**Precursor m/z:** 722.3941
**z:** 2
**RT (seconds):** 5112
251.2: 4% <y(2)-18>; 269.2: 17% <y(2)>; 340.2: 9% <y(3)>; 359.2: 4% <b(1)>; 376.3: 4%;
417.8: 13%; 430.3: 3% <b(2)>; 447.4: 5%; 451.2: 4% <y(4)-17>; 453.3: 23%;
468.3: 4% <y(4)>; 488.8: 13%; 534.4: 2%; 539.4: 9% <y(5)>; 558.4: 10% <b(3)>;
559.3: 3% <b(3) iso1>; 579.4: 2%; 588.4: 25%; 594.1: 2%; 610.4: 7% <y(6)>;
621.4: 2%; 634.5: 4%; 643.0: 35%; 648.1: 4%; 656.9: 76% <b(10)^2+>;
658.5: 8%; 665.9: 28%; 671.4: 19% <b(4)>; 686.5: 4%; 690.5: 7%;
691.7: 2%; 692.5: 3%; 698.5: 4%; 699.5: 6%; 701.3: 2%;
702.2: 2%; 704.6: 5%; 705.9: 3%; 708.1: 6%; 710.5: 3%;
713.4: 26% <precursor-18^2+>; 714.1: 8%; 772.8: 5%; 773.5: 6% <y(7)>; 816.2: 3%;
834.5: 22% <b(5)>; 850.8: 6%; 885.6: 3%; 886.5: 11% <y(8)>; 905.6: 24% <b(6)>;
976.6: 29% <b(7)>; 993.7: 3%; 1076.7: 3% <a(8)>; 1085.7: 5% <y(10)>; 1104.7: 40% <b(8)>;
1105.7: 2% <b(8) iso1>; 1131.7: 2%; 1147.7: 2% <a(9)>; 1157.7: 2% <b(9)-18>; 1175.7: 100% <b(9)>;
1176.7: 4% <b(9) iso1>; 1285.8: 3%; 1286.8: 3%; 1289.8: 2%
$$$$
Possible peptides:
- [TMT6plex]-EAQLYAAQAHL: confident, 99%
PTMs: a TMT 6/10/11-plex tag on the N-terminus
Error: +1.1 ppm
Precursor neutral mass: 1442.774 Da

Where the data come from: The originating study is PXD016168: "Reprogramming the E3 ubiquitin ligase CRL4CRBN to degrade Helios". The sample derives from Homo sapiens. Recorded for this sample: run type: fraction series; strain: Jurkat; material: cells; health: T-cell acute lymphoblastic leukemia cell line; time: 4 hours; tmt channels: vehicle (DMSO) x3, ALV1 1 µM, ALV2 1 µM; fraction: 21. Digestion protease: trypsin. Spectra were recorded on Orbitrap Fusion Lumos using CID fragmentation. Fragments were measured at unit resolution, so match them within 0.5 m/z.